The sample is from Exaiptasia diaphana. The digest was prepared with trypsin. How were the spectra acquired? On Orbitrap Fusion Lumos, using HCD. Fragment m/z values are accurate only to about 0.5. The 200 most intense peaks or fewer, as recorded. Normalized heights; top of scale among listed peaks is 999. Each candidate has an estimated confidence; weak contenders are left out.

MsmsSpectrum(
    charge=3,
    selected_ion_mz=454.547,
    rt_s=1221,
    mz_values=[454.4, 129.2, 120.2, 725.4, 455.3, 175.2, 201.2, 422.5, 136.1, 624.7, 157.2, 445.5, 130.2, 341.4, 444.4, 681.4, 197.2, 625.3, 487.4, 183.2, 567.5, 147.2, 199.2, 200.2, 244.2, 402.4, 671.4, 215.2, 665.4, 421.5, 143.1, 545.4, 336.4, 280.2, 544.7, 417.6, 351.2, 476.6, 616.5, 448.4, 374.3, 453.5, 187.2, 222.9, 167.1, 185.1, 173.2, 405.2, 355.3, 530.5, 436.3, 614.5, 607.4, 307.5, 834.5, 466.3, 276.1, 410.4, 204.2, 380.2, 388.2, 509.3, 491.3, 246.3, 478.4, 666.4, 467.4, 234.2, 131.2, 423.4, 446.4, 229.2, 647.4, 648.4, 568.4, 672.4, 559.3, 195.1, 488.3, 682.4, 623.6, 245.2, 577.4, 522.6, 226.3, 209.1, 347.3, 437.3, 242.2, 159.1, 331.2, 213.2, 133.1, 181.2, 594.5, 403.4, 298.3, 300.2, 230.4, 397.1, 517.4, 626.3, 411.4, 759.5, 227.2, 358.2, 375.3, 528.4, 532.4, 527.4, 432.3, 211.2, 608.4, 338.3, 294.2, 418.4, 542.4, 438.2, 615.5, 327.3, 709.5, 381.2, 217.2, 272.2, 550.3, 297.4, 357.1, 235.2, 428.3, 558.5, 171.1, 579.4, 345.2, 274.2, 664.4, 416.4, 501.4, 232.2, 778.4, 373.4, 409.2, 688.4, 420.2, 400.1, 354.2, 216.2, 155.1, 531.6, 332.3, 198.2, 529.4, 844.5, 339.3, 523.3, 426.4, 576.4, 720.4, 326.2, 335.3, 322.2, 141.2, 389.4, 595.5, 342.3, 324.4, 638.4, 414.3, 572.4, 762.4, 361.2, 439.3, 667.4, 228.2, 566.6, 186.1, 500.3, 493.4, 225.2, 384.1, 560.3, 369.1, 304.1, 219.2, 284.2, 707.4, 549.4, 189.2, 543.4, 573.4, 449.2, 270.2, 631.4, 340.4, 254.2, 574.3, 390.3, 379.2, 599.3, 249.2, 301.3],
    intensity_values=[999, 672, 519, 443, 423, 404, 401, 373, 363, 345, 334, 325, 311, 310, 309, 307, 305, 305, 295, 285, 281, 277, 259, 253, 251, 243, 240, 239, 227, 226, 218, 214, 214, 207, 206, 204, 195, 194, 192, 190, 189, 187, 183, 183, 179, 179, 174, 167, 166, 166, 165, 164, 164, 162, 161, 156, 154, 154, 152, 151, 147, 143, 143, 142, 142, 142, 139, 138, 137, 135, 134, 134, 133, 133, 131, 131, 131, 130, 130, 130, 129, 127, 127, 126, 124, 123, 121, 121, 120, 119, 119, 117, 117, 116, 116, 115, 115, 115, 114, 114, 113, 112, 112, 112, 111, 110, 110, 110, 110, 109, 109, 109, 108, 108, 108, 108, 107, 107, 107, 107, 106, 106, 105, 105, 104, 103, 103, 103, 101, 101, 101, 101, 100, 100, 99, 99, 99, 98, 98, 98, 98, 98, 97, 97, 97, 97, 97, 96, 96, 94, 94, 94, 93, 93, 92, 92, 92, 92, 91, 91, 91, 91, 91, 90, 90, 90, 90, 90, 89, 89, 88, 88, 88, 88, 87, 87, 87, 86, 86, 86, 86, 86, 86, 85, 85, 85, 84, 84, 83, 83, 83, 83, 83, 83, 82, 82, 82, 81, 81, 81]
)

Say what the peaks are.
- 175.2: y1 +R
- 246.3: y2 +A
- 374.3: y3 +Q
- 487.4: y4 +I
- 681.4: y5 +H[+57.0215]
- 844.5: y6 +Y
- 544.7: y8^2+ +DE
- 624.7: y9^2+ +C[+57.0215]
- 274.2: b2 +IC[+57.0215]
- 157.2: y1-H2O
- 341.4: y5^2+ or b5^2+
- 136.1: imm(Y)
- 488.3: y4 iso1
- 682.4: y5 iso1

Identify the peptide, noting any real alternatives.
{"IC[+57.0215]DEYH[+57.0215]IQAR": "very likely"}

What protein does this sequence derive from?
Arginine kinase (A0A913Y1U4), residues 361 to 370.

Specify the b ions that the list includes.
b2.

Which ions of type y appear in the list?
y1, y2, y3, y4, y5, y6, y8 and y9.